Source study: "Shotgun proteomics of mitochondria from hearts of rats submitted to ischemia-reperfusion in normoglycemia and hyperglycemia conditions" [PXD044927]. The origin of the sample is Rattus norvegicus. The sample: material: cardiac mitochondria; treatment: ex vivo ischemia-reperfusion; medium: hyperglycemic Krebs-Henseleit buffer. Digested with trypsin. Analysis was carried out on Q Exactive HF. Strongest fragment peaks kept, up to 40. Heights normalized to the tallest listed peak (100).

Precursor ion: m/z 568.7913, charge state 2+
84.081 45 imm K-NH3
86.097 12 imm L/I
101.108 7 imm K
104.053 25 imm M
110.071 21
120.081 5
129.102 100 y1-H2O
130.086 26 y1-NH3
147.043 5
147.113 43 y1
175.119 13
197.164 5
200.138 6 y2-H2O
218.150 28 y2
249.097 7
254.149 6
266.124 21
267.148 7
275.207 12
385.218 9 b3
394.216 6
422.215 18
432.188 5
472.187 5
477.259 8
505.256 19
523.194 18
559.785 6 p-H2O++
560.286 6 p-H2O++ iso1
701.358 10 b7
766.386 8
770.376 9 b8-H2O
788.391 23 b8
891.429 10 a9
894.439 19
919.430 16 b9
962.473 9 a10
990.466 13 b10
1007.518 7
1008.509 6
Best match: RLDSASASMAK
ID confidence: 0.99
Theoretical neutral mass: 1135.5656 Da
Mass error: +2.2 ppm
Intensity explained: 65%
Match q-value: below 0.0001
Protein's organism: Rattus norvegicus
Measured neutral mass: 1135.568 Da
Order taken from the database: R1-D3, S4-A7